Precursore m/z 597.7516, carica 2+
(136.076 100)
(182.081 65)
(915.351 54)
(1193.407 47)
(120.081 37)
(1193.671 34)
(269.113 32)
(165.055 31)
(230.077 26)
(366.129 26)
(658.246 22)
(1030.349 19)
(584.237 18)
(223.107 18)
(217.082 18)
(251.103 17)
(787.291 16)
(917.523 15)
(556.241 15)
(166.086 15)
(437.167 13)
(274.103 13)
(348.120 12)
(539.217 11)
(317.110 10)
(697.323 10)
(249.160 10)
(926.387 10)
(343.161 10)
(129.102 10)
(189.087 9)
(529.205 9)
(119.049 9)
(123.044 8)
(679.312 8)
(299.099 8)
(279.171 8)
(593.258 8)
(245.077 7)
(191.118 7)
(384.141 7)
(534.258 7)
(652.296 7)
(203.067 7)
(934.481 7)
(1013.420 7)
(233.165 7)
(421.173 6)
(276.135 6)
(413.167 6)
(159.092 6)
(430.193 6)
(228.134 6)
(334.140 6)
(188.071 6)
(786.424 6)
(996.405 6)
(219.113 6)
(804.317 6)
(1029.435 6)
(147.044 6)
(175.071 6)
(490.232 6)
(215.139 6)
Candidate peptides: {"YSDAFLNDSY": "very strong"}
Cleavages seen: 8 of 9
Stretches of unproven order: Y1-S2
Matched peaks:
(136.076 100) <Imm-Y>
(182.081 65) <y_1+>
(915.351 54) <?>
(1193.407 47) <?>
(120.081 37) <Imm-F>
(1193.671 34) <?>
(269.113 32) <y_2+>
(165.055 31) <?>
(230.077 26) <int(ND)>
(366.129 26) <b_3+>
(658.246 22) <?>
(1030.349 19) <?>
(584.237 18) <b_5+>
(223.107 18) <a_2+>
(217.082 18) <?>
(251.103 17) <b_2+>
(787.291 16) <?>
(917.523 15) <?>
(556.241 15) <a_5+>
(166.086 15) <?>
(437.167 13) <b_4+>
(274.103 13) <int(SDA)>
(348.120 12) <b_3-H2O+>
(539.217 11) <?>
(317.110 10) <int(NDS)>
(697.323 10) <b_6+>
(249.160 10) <?>
(926.387 10) <b_8+>
(343.161 10) <int(LND)>
(129.102 10) <?>
(189.087 9) <?>
(529.205 9) <?>
(119.049 9) <?>
(123.044 8) <?>
(679.312 8) <b_6-H2O+>
(299.099 8) <int(NDS-H2O)>
(279.171 8) <?>
(593.258 8) <y_5-H2O+>
(245.077 7) <?>
(191.118 7) <int(AF-CO)>
(384.141 7) <y_3+>
(534.258 7) <?>
(652.296 7) <?>
(203.067 7) <int(SD)>
(934.481 7) <?>
(1013.420 7) <b_9+>
(233.165 7) <?>
(421.173 6) <int(SDAF)>
(276.135 6) <?>
(413.167 6) <?>
(159.092 6) <?>
(430.193 6) <int(LNDS)>
(228.134 6) <int(LN)>
(334.140 6) <int(DAF)>
(188.071 6) <?>
(786.424 6) <?>
(996.405 6) <?>
(219.113 6) <int(AF)>
(804.317 6) <?>
(1029.435 6) <?>
(147.044 6) <?>
(175.071 6) <int(SD-CO)>
(490.232 6) <int(FLND)>
(215.139 6) <?>

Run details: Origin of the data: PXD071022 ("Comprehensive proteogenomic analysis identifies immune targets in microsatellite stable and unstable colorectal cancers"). The sample was obtained from Homo sapiens. Sample conditions: material: primary tumor tissue (colon); clinical group: colorectal signet ring cell carcinoma; extract: HLA class I peptides (W6/32 immunoprecipitation). Peptides analyzed as is, no protease digest. Mass spectrometer: Orbitrap Ascend.